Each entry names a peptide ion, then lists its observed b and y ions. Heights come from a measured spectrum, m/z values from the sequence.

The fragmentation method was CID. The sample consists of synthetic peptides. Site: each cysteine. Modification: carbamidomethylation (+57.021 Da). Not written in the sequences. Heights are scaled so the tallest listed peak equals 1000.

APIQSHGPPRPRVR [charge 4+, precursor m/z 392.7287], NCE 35
pic 467.2725 intensité 1000 y12(3+)
pic 467.7883 intensité 416 y8(2+)
pic 386.8916 intensité 138 y10(3+)
pic 579.8338 intensité 79 y10(2+)
pic 169.0972 intensité 74 b2
pic 439.2776 intensité 49 y7(2+)
pic 432.2424 intensité 46 b12(3+)
pic 643.8631 intensité 43 y11(2+)
pic 357.8810 intensité 36 y9(3+)
pic 312.1946 intensité 36 y8(3+)
pic 282.1812 intensité 30 b3
pic 380.2087 intensité 24 b11(3+)
pic 536.3177 intensité 19 y9(2+)
pic 346.1797 intensité 18 b7(2+)
pic 465.2652 intensité 18 b13(3+)
pic 293.1875 intensité 18 y7(3+)
pic 410.2398 intensité 15 b4
pic 317.6690 intensité 15 b6(2+)
pic 342.2248 intensité 12 y5(2+)
pic 347.8578 intensité 12 b10(3+)
pic 175.1190 intensité 10 y1
pic 497.2718 intensité 9 b5
pic 264.1743 intensité 9 y4(2+)
pic 527.3412 intensité 8 y4
pic 443.2325 intensité 7 b9(2+)
pic 634.3307 intensité 5 b6
pic 521.2831 intensité 4 b10(2+)
pic 215.6479 intensité 4 y3(2+)
pic 228.4856 intensité 4 y5(3+)
pic 274.1874 intensité 3 y2
pic 700.4051 intensité 3 y12(2+)
pic 691.3522 intensité 2 b7
pic 176.4519 intensité 1 y4(3+)
pic 647.8600 intensité 1 b12(2+)
pic 569.8094 intensité 1 b11(2+)

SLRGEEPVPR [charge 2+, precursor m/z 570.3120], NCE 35
pic 468.2929 intensité 1000 y4
pic 672.3311 intensité 774 b6
pic 868.4523 intensité 338 b8
pic 543.2885 intensité 337 b5
pic 783.3995 intensité 304 y7
pic 597.3355 intensité 214 y5
pic 470.2540 intensité 159 y8(2+)
pic 726.3781 intensité 129 y6
pic 272.1479 intensité 112 b5(2+)
pic 272.1717 intensité 112 y2
pic 414.2459 intensité 106 b4
pic 357.2245 intensité 102 b3
pic 965.5051 intensité 75 b9
pic 371.2401 intensité 74 y3
pic 175.1190 intensité 58 y1
pic 385.1956 intensité 53 b7(2+)
pic 526.7960 intensité 45 y9(2+)
pic 201.1234 intensité 30 b2
pic 769.3839 intensité 16 b7
pic 299.1714 intensité 15 y5(2+)
pic 939.5007 intensité 11 y8
pic 483.2562 intensité 7 b9(2+)
pic 392.2034 intensité 5 y7(2+)
pic 363.6927 intensité 5 y6(2+)
pic 336.6692 intensité 3 b6(2+)
pic 1052.5847 intensité 2 y9

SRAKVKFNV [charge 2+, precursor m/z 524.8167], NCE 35
pic 466.2773 intensité 1000 b8(2+)
pic 507.2926 intensité 909 y4
pic 670.4359 intensité 510 b6
pic 481.3007 intensité 325 y8(2+)
pic 409.2558 intensité 253 b7(2+)
pic 817.5043 intensité 198 b7
pic 443.2725 intensité 173 b4
pic 542.3409 intensité 141 b5
pic 379.1976 intensité 118 y3
pic 232.1292 intensité 97 y2
pic 805.4930 intensité 71 y7
pic 244.1404 intensité 63 b2
pic 606.3610 intensité 35 y5
pic 315.1775 intensité 22 b3
pic 734.4559 intensité 16 y6
pic 403.2502 intensité 11 y7(2+)
pic 931.5472 intensité 10 b8
pic 254.1499 intensité 5 y4(2+)
pic 222.1399 intensité 2 b4(2+)
pic 961.5942 intensité 1 y8

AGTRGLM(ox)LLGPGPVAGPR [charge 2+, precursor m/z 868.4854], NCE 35
pic 807.4471 intensité 1000 y9
pic 804.4561 intensité 500 y16(2+)
pic 816.4396 intensité 478 b8
pic 750.4257 intensité 453 y8
pic 1033.6152 intensité 403 y11
pic 920.5312 intensité 302 y10
pic 929.5237 intensité 287 b9
pic 781.4296 intensité 225 b17(2+)
pic 1350.7562 intensité 220 y14
pic 386.2146 intensité 206 b4
pic 986.5452 intensité 192 b10
pic 703.3556 intensité 159 b7
pic 704.3925 intensité 148 b15(2+)
pic 1180.6506 intensité 143 y12
pic 1336.7406 intensité 136 b14
pic 596.3515 intensité 133 y6
pic 1407.7777 intensité 116 b15
pic 653.3729 intensité 108 y7
pic 647.3710 intensité 89 y13(2+)
pic 1464.7992 intensité 88 b16
pic 556.3202 intensité 87 b6
pic 400.2303 intensité 77 y4
pic 1140.6194 intensité 74 b12
pic 1083.5979 intensité 60 b11
pic 1561.8519 intensité 57 b17
pic 329.1932 intensité 56 y3
pic 1293.7347 intensité 50 y13
pic 443.2361 intensité 50 b5
pic 517.3113 intensité 48 y11(2+)
pic 272.1717 intensité 39 y2
pic 619.3397 intensité 37 b13(2+)
pic 542.3026 intensité 36 b11(2+)
pic 1237.6721 intensité 33 b13
pic 1607.9050 intensité 31 y16
pic 465.2655 intensité 30 b9(2+)
pic 570.8134 intensité 27 b12(2+)
pic 499.2987 intensité 16 y5
pic 404.2272 intensité 12 y9(2+)
pic 1506.8573 intensité 4 y15

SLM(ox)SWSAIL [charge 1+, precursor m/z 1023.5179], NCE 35
pic 892.4233 intensité 1000 b8
pic 779.3392 intensité 301 b7
pic 708.3021 intensité 61 b6
pic 621.2701 intensité 58 b5
pic 823.4019 intensité 12 y7
pic 676.3665 intensité 12 y6
pic 403.2551 intensité 7 y4
pic 348.1588 intensité 6 b3
pic 435.1908 intensité 3 b4
pic 589.3344 intensité 3 y5
pic 936.4859 intensité 2 y8

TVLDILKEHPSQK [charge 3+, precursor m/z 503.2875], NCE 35
pic 654.3695 intensité 1000 y11(2+)
pic 597.8275 intensité 125 y10(2+)
pic 655.4025 intensité 115 b6
pic 540.3140 intensité 62 y9(2+)
pic 201.1234 intensité 60 b2
pic 459.2562 intensité 36 y4
pic 483.7720 intensité 31 y8(2+)
pic 703.9037 intensité 25 y12(2+)
pic 525.3031 intensité 22 b9(2+)
pic 725.3577 intensité 14 y6
pic 427.2299 intensité 13 y7(2+)
pic 681.3748 intensité 11 b12(2+)
pic 429.2344 intensité 10 b4
pic 596.3151 intensité 7 y5
pic 314.2074 intensité 6 b3
pic 230.1317 intensité 5 y4(2+)
pic 362.2034 intensité 5 y3
pic 853.4526 intensité 4 y7
pic 298.6612 intensité 3 y5(2+)
pic 542.3184 intensité 3 b5
pic 1049.5990 intensité 2 b9
pic 912.5400 intensité 2 b8
pic 617.3455 intensité 2 b11(2+)
pic 456.7737 intensité 2 b8(2+)
pic 966.5367 intensité 2 y8
pic 275.1714 intensité 1 y2
pic 363.1825 intensité 1 y6(2+)
pic 147.1128 intensité 1 y1
pic 392.2524 intensité 1 b7(2+)
pic 1079.6207 intensité 1 y9
pic 783.4974 intensité 1 b7

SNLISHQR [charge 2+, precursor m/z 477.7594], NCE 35
pic 527.2685 intensité 1000 y4
pic 640.3525 intensité 654 y5
pic 315.1663 intensité 524 b3
pic 202.0822 intensité 485 b2
pic 440.2365 intensité 295 y3
pic 377.2219 intensité 280 y6(2+)
pic 434.2434 intensité 224 y7(2+)
pic 428.2504 intensité 193 b4
pic 303.1775 intensité 192 y2
pic 753.4366 intensité 177 y6
pic 175.1190 intensité 144 y1
pic 780.3999 intensité 126 b7
pic 652.3413 intensité 124 b6
pic 390.7036 intensité 93 b7(2+)
pic 320.6799 intensité 78 y5(2+)
pic 515.2824 intensité 58 b5
pic 867.4796 intensité 12 y7
pic 264.1379 intensité 12 y4(2+)